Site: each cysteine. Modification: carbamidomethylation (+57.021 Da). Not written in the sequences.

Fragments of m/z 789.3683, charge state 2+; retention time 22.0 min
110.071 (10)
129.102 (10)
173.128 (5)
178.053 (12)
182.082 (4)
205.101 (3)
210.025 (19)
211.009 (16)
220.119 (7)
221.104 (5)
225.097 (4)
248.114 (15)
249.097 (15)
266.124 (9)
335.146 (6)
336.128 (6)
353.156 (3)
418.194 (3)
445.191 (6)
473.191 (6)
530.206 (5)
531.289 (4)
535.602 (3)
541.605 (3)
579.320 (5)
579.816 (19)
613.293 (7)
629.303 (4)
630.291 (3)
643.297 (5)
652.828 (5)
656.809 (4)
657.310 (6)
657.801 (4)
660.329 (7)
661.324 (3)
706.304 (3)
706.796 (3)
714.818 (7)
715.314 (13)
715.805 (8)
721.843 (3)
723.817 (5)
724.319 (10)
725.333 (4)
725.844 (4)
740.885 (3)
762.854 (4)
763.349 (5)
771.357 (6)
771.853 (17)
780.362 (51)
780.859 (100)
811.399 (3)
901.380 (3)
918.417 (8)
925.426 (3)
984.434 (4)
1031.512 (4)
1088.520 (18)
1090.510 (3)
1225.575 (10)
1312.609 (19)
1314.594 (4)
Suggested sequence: QHSHGIEEERQDL
Probability correct: 0.99
Could also be: nothing close
Calculated monoisotopic mass: 1576.7230 Da
Precursor error: -0.6 ppm
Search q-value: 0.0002
Protein's organism: Homo sapiens
Residues whose order the peaks leave open: R10-D12
Fragment ions:
ion	m/z
parent-NH3++	780.859
parent-H2O++	780.362
y11+	1312.609
y9+	1088.520
b2-NH3+	249.097
b2-H2O+	248.114
b12-NH3++	715.314
imm H	110.071
y10+	1225.575
b2+	266.124
b8+	918.417
b6+	660.329
y10++	613.293
b12-H2O++	714.818
b4-NH3+	473.191
b3-NH3+	336.128
b7-H2O+	771.357
b11-H2O++	657.310
b3-H2O+	335.146
b6-NH3+	643.297
b12++	723.817
b5-NH3+	530.206
y12++	725.333
internal HS	225.097
y4+	531.289
y8+	1031.512
b11-NH3+	1314.594
y11++	656.809
b11-NH3++	657.801
b8-NH3+	901.380
b3+	353.156

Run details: Sampled organism(s): Homo sapiens. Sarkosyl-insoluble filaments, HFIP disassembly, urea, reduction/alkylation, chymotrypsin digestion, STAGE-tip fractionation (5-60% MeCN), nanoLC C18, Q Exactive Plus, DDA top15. Sample conditions: material: prefrontal cortex, sarkosyl-insoluble filament extract; clinical group: FTLD-TDP type C; extract: sarkosyl-insoluble, chymotrypsin digest; fraction: 1. The proteins underwent chymotrypsin digestion. Instrument used: Q Exactive Plus. Fragmentation used: HCD.